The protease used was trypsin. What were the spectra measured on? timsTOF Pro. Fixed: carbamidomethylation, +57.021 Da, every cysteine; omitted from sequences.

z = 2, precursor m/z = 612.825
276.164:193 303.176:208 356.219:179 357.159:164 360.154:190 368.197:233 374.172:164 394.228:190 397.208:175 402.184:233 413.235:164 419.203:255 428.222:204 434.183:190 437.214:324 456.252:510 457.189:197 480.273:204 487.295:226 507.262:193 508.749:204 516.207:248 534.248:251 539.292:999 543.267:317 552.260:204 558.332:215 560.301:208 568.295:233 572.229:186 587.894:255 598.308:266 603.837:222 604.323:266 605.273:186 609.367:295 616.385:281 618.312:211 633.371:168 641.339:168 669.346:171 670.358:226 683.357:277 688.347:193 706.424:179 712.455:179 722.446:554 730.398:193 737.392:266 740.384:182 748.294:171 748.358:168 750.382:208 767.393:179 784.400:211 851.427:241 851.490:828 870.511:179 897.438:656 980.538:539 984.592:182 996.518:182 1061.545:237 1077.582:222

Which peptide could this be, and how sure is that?
FPEELTLTFK (0.99)

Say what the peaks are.
609.367 y5, 722.446 y6, 851.490 y7, 980.538 y8, 1077.582 y9, 539.292 y9²⁺, 374.172 b3, 604.323 precursor-NH3²⁺

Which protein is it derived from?
Eukaryotic translation elongation factor 1 gamma (eef1g, A0A8C9ZST8, Sander lucioperca), residues 336 to 345.

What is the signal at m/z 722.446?
The peak at m/z 722.446 is assigned to y6, which represents the last 6 residues (LTLTFK), charge 1+.

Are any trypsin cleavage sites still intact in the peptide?
No missed sites.

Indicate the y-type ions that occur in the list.
y5, y6, y7, y8 and y9.